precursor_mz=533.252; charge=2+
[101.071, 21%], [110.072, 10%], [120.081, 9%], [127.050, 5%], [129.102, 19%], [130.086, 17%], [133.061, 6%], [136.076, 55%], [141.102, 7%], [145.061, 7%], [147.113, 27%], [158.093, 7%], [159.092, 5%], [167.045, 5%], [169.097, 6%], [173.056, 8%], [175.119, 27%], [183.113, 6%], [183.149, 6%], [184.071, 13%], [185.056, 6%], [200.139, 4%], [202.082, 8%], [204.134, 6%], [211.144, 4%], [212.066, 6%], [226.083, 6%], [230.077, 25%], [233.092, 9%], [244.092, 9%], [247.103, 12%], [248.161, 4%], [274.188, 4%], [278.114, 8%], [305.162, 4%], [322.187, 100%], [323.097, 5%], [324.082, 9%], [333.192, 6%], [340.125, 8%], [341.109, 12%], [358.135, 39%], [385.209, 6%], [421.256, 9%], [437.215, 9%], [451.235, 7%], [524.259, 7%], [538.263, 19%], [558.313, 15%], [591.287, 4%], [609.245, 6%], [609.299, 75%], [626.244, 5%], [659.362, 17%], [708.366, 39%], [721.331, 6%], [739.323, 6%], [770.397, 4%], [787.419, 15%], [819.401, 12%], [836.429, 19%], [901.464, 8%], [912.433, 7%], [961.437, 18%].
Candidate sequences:
1. NDQVATDFR | confident, 99%
Modifications: none
Elemental formula: C44H68N14O17
Monoisotopic mass: 1064.4887 Da
Matched intensity: 52%
Marked peaks: y2+ 322.187, y5+ 609.299, y6+ 708.366, b3+ 358.135, y1+ 175.119, b2+ 230.077, Imm-Q 101.071, y4+ 538.263, y7+ 836.429, b3-NH3+ 341.109, y7-NH3+ 819.401, Imm-F 120.081, y3+ 437.215, internal DQ 244.092, a2+ 202.082, b3-H2O+ 340.125, y1-NH3+ 158.093, b2-H2O+ 212.066, y5-H2O+ 591.287, y2-NH3+ 305.162

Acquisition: Experimental condition: organism: Arabidopsis thaliana; strain: Col-0; material: purified chloroplasts from rosette leaves; time: about 9 weeks after sowing; medium: potting mix, short day (10 h light); extract: PreOmics iST lysis, S-trap tryptic digest. Proteins were digested with trypsin. The instrument was Q Exactive HF, and the fragmentation method was HCD.